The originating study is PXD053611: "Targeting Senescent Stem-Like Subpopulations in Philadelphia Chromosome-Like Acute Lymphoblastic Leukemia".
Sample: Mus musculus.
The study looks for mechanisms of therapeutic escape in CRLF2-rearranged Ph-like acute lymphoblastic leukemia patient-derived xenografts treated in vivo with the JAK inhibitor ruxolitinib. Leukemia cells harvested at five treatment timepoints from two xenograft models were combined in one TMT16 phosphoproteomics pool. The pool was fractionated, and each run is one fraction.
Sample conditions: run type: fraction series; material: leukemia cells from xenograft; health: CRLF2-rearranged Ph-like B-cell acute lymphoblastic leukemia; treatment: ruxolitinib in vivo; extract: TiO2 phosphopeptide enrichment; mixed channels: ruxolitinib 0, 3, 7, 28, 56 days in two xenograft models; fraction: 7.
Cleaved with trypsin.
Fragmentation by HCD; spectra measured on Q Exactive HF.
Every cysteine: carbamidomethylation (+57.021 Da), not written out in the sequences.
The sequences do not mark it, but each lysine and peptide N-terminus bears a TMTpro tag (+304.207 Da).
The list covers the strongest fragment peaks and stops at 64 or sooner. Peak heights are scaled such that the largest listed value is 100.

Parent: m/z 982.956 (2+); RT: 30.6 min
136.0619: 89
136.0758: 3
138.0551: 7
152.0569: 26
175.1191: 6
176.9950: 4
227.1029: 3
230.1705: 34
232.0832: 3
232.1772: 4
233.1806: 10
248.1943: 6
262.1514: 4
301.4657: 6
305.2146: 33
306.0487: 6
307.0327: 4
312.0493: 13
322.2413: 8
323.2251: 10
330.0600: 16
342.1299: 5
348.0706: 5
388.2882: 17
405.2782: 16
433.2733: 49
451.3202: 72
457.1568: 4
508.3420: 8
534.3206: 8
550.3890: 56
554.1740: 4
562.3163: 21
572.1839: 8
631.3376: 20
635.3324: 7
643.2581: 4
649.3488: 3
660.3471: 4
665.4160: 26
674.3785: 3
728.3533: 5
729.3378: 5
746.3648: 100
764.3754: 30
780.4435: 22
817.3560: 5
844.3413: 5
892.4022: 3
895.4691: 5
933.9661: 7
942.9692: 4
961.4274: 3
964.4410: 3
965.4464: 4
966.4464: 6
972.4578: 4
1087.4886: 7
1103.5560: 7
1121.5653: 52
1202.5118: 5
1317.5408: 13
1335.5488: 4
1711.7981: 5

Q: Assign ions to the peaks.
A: 451.3202: y1 +K | 550.3890: y2 +V | 665.4160: y3 +D | 780.4435: y4 +D | 895.4691: y5 +D | 1121.5653: y7 +PE | 433.2733: b1 +Q | 562.3163: b2 +E | 844.3413: b4 +S[Phospho]D | 1103.5560: y7-H2O | 631.3376: b3-H3PO4 | 746.3648: b4-H3PO4 | 972.4578: b6-H3PO4 | 1087.4886: b7-H3PO4 | 1202.5118: b8-H3PO4 | 1317.5408: b9-H3PO4 | 405.2782: a1 | 534.3206: a2 | 933.9661: parent-H3PO4 2+ | 227.1029: internal PE | 342.1299: internal DPE | 457.1568: internal DPED | 572.1839: internal PEDDD | 305.2146: intact tag

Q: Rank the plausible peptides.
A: QES[Phospho]DPEDDDVK, 99%

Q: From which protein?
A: Pinin (Pnn, O35691), residues 98 to 108.

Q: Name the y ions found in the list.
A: y1, y2, y3, y4, y5 and y7.

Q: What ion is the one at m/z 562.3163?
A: Peak at m/z 562.3163, assigned b2: the first 2 residues (QE), charge 1+.